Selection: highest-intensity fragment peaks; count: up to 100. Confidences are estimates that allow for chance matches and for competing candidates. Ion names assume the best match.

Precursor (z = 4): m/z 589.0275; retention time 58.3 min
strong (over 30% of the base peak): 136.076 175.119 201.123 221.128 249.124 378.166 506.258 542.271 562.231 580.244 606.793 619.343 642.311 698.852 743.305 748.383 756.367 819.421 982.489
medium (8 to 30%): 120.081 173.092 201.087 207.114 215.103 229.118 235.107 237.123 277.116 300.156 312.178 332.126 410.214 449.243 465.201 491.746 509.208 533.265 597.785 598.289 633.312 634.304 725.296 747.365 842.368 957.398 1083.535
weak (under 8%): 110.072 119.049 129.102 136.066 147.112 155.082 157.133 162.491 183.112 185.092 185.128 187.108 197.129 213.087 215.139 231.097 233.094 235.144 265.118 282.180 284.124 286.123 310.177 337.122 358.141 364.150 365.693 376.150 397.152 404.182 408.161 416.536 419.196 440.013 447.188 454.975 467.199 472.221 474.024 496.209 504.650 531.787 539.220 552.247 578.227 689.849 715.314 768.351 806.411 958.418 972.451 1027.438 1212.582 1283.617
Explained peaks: 175.119 [y1], 312.178 [y2], 506.258 [y4], 619.343 [y5], 310.177 [y5 2+], 748.383 [y6], 819.421 [y7], 410.214 [y7 2+], 982.489 [y8], 491.746 [y8 2+], 1083.535 [y9], 542.271 [y9 2+], 1212.582 [y10], 606.793 [y10 2+], 1283.617 [y11], 642.311 [y11 2+], 698.852 [y12 2+], 756.367 [y13 2+], 249.124 [b2], 378.166 [b3], 509.208 [b4], 580.244 [b5], 743.305 [b6], 842.368 [b7], 957.398 [b8], 365.693 [y6-H2O 2+], 533.265 [y9-H2O 2+], 597.785 [y10-H2O 2+], 633.312 [y11-H2O 2+], 689.849 [y12-H2O 2+], 747.365 [y13-H2O 2+], 562.231 [b5-H2O], 725.296 [b6-H2O], 221.128 [a2], 552.247 [a5], 715.314 [a6], 157.133 [internal LA-CO], 173.092 [internal AE-CO], 185.128 [internal LA], 187.108 [internal VD-CO], 201.087 [internal AE], 201.123 [internal DL-CO], 207.114 [internal AY-CO], 213.087 [internal ET-H2O], 215.103 [internal VD], 229.118 [internal DL], 231.097 [internal ET], 235.107 [internal AY], 237.123 [internal TY-CO], 265.118 [internal TY], 277.116 [internal FE], 300.156 [internal DLA], 332.126 [internal EMA], 364.150 [internal YAE], 408.161 [internal FEM], 465.201 [internal AETY], 110.072 [imm H], 120.081 [imm F], 136.076 [imm Y], 598.289 [y10-H2O 2+ 13C]
Best hit: TFEMAYVDLAETYAEIGHHR - 99%
Modifications: none
Share of listed intensity explained: 89%
Species: Homo sapiens
Observed mass: 2352.081 Da
Residues whose order the peaks leave open: T1-F2, G17-H18

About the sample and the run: The sample was taken from Homo sapiens. The protease here was trypsin. Note that fragmentation was by HCD.